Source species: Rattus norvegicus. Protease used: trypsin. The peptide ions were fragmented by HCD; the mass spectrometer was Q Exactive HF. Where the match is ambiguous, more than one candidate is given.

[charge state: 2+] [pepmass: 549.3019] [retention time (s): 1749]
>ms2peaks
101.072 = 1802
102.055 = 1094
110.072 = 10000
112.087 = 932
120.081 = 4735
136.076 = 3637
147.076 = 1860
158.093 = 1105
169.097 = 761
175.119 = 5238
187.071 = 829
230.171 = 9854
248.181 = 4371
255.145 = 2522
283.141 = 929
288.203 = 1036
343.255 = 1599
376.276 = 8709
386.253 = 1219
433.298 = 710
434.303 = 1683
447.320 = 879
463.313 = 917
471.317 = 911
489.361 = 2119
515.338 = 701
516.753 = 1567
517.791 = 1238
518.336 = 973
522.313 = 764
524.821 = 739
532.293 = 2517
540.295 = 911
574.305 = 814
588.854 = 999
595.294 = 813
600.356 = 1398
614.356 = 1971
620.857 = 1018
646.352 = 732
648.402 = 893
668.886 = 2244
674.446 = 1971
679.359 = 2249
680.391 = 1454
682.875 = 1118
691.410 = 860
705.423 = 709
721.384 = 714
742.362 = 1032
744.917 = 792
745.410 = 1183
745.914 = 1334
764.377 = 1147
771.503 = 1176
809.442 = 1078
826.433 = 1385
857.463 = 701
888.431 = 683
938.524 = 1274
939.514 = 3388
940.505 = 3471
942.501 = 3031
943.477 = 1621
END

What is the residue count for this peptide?
Peptide length = 7 residues.

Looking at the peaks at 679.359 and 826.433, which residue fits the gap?
The residue mass of phenylalanine (F) is 147.068, which matches the gap of 147.074.

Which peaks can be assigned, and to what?
175.119: y1
532.293: b3
679.359: b4
826.433: b5
158.093: y1-NH3
255.145: y2-NH3
764.377: y6-NH3
540.295: precursor-H2O++
101.072: Imm-Q
112.087: Imm-R-NH3
120.081: Imm-F
230.171: cleaved tag

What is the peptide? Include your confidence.
1) [TMT6plex]-SSQFFPR, probable

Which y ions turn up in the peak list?
y1.